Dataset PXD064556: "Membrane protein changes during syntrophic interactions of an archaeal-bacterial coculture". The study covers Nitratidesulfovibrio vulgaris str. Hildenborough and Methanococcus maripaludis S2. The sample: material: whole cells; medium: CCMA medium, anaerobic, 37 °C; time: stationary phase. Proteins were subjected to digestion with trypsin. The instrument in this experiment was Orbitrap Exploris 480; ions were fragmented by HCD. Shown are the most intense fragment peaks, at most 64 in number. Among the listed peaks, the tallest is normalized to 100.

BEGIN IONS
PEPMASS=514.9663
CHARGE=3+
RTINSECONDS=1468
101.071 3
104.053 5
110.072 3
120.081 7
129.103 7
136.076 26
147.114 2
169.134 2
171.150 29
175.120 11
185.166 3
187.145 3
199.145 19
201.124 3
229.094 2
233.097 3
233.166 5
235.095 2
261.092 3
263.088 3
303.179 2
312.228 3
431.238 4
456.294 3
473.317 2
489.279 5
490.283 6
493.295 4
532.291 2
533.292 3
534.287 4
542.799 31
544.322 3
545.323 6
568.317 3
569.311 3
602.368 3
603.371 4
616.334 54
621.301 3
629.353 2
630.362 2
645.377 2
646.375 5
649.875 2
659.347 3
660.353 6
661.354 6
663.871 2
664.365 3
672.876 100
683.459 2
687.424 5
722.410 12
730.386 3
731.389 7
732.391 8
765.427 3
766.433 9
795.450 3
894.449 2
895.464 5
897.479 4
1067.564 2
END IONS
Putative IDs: {"VVLFGSQAERPLAR": 0.90}
PTMs: none
Molecular formula: C69H115N21O19
Monoisotopic mass: 1541.8678 Da
Error: +6.0 ppm
Explained intensity: 59%
Cleavages seen: 6 of 13
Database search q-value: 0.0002
Residues whose order the peaks leave open: G5-R10, P11-A13
Explained peaks:
mz,ion
175.120,y1
456.294,y4
542.799,y10^2
616.334,y11^2
672.876,y12^2
722.410,y13^2
199.145,b2
312.228,b3
795.450,y7-NH3
1067.564,y10-NH3
534.287,y10-NH3^2
663.871,y12-H2O^2
664.365,y12-NH3^2
171.150,a2
101.071,Imm-Q
120.081,Imm-F